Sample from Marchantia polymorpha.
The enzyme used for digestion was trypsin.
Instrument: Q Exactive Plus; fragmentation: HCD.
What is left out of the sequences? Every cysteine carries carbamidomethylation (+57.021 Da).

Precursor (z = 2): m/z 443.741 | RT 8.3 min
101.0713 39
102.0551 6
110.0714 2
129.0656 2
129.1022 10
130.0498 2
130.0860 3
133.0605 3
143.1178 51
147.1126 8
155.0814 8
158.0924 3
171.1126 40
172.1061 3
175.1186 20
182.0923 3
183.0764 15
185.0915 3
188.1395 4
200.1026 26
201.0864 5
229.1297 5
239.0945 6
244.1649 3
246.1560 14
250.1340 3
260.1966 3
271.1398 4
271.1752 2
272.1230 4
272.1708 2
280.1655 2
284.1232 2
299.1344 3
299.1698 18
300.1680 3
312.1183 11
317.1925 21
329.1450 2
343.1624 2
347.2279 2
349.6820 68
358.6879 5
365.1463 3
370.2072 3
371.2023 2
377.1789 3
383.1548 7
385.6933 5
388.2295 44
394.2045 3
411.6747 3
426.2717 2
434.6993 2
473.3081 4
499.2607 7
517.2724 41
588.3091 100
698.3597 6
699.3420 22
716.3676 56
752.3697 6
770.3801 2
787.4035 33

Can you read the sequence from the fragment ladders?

Precursor record: m/z 443.741 | charge 2+ | neutral mass 885.467 Da.

Take water plus a proton (19.018) as the start and read the y series from the C-terminus:
y1 175.1186: +156.1008 = R
y2 246.1560: +71.0374 = A
y3 317.1925: +71.0365 = A
y4 388.2295: +71.0370 = A
y5 517.2724: +129.0429 = E
y6 588.3091: +71.0367 = A
y7 716.3676: +128.0585 = Q
y8 787.4035: +71.0359 = A
The whole peptide (MH+) lies 99.07 above the last y ion, matching V

The b series goes from the N-terminus, and its starting value is a proton (1.007):
b2 171.1126: +170.1053 = a mass that would fit A + V, or G + L/I
b3 299.1698: +128.0572 = Q
b4 370.2072: +71.0374 = A

VAQAEAAAR, calculated mass 885.467 Da, is the peptide that was matched.

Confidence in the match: secure, 99%
Interpreted peaks: 175.1186: y1; 246.1560: y2; 317.1925: y3; 388.2295: y4; 517.2724: y5; 588.3091: y6; 716.3676: y7; 358.6879: y7++; 787.4035: y8; 394.2045: y8++; 171.1126: b2; 299.1698: b3; 370.2072: b4; 158.0924: y1-NH3; 229.1297: y2-NH3; 300.1680: y3-NH3; 371.2023: y4-NH3; 250.1340: y5-H2O++; 698.3597: y7-H2O; 699.3420: y7-NH3; 349.6820: y7-H2O++; 770.3801: y8-NH3; 385.6933: y8-NH3++; 143.1178: a2; 271.1752: a3; 172.1061: int(AQ-CO); 183.0764: int(AE-H2O); 200.1026: int(AQ); 201.0864: int(AE); 271.1398: int(AQA); 272.1230: int(AEA); 329.1450: int(QAE); 343.1624: int(AEAA); 101.0713: imm. Q; 102.0551: imm. E